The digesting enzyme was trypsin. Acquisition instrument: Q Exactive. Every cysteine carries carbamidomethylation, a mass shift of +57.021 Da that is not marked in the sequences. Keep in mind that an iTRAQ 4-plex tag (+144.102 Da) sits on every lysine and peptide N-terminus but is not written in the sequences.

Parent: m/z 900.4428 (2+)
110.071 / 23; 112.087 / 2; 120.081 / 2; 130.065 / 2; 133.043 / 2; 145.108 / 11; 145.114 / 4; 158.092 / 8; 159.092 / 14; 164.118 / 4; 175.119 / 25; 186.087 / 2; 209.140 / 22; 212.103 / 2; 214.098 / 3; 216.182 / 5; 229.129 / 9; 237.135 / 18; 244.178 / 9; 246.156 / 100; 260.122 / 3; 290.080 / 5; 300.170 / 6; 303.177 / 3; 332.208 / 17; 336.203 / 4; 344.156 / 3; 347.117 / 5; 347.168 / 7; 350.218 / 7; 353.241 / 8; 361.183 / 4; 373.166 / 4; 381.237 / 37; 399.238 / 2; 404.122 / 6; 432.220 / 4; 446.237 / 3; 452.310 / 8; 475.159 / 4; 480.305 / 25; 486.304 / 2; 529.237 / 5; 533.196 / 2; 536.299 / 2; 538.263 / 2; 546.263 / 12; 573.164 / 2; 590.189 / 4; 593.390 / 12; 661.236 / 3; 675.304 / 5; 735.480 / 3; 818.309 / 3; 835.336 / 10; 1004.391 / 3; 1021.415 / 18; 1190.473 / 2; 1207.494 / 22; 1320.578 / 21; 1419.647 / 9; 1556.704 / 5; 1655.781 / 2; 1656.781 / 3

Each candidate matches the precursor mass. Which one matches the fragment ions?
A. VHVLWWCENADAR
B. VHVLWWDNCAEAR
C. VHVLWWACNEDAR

Candidate A. How many b and y ions does each candidate match? 16 for A, 13 for B and 13 for C.

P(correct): 99%
Fragment assignments: 175.119 y1; 246.156 y2; 361.183 y3; 432.220 y4; 546.263 y5; 675.304 y6; 835.336 y7; 1021.415 y8; 1207.494 y9; 1320.578 y10; 1419.647 y11; 1556.704 y12; 244.178 b1; 381.237 b2; 480.305 b3; 593.390 b4; 158.092 y1-17; 229.129 y2-17; 344.156 y3-17; 529.237 y5-17; 818.309 y7-17; 1004.391 y8-17; 1190.473 y9-17; 216.182 a1; 353.241 a2; 452.310 a3; 186.087 internal-NA; 209.140 internal-HV-28; 237.135 internal-HV; 290.080 internal-CE; 300.170 internal-LW; 347.117 internal-WC; 350.218 internal-HVL; 373.166 internal-WW; 399.238 internal-VLW; 404.122 internal-CEN; 475.159 internal-CENA; 533.196 internal-WWC; 536.299 internal-HVLW; 110.071 immonium H; 112.087 immonium R-17; 133.043 immonium C(cam); 159.092 immonium W; 145.108 intact tag